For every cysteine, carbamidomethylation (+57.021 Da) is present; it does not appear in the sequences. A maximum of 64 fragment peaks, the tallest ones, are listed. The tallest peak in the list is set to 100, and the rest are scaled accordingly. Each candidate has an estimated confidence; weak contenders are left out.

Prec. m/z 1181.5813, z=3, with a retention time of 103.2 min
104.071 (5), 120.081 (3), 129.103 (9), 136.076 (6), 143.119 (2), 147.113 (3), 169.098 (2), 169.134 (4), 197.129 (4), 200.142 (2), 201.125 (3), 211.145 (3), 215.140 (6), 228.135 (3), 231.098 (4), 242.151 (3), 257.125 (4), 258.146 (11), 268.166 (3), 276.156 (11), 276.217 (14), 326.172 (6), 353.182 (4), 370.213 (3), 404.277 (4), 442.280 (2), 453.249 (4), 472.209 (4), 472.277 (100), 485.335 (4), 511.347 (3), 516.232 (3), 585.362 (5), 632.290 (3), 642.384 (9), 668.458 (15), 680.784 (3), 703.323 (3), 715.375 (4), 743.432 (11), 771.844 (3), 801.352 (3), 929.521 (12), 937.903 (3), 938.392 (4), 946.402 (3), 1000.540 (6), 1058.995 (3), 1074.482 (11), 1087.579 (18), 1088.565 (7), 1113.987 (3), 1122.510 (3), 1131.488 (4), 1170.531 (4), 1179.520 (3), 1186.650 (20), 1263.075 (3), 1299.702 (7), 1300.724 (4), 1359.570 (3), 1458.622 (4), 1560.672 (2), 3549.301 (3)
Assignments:
y1-H2O	129.10
y1	147.11
internal PV-CO	169.13
internal PV	197.13
internal KA	200.14
internal VT	201.13
internal IP	211.15
internal TE	231.10
internal IQ	242.15
internal QQ	257.13
y2-H2O	258.15
internal GIP	268.17
y2	276.16
internal PVE	326.17
y4	472.28
y5	585.36
b6	632.29
y6	642.38
b7	703.32
y7	743.43
b15-NH3²⁺	771.84
b18²⁺	937.90
y9	1000.54
b10	1074.48
y10	1087.58
b21²⁺	1122.51
b11	1131.49
b22-NH3²⁺	1170.53
y11	1186.65
Possible peptides:
- SKAESEANEQGPMVTEADIQQIVSAWTGIPVEK | confident, 99%
PTMs: none | Theoretical neutral mass: 3541.7246 Da | Explained intensity: 63% | Cleavages seen: 15 of 32 | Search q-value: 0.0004 | Measured neutral mass: 3541.722 Da | Order not shown by the fragments: S1-E6, N8-Q10, P12-D18, I19-Q21, A25-W26, P30-V31

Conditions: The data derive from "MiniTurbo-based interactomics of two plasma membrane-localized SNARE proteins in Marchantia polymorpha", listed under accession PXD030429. Sample species: Marchantia polymorpha. The proteins underwent trypsin digestion. The fragmentation method was HCD, and the measurements were made on Q Exactive.